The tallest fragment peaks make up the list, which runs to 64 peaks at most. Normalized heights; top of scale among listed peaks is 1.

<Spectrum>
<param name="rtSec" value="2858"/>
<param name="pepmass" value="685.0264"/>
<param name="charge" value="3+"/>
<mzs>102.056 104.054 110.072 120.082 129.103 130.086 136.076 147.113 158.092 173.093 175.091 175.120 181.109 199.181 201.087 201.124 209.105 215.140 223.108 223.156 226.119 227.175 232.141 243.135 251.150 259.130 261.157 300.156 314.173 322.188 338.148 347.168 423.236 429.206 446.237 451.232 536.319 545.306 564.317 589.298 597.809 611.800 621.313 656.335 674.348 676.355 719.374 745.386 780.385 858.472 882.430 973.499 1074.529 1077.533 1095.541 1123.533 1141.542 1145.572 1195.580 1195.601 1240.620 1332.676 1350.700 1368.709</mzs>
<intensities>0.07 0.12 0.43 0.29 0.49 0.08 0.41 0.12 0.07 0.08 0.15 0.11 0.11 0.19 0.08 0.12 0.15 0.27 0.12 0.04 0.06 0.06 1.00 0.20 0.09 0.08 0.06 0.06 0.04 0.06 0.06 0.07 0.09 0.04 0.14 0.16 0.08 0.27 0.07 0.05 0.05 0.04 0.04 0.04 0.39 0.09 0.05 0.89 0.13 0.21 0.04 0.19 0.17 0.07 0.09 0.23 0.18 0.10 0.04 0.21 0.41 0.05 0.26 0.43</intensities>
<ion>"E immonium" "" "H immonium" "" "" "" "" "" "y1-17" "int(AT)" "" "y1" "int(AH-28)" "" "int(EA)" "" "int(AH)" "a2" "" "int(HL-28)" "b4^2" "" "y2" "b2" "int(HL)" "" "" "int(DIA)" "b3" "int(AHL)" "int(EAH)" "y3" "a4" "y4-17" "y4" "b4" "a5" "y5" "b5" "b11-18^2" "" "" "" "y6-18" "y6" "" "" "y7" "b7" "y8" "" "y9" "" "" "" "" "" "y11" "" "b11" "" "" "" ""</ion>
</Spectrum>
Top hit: IEAHLTDKATDIAEVVDGR (0.99)
Formula: C87H145N25O32
Share of listed intensity explained: 57%
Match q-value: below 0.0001
Source protein: Methyl-accepting chemotaxis protein (HMPREF9195_00325, A0AA87NN47)
Position in protein: 79-97
Observed mass: 2052.057 Da

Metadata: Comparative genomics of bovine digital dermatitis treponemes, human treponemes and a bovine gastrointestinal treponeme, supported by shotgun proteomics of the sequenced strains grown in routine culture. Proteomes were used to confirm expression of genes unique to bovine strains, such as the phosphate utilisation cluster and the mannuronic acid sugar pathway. Experimental condition: material: cell pellet. The digest was prepared with trypsin. Acquisition instrument: Q Exactive.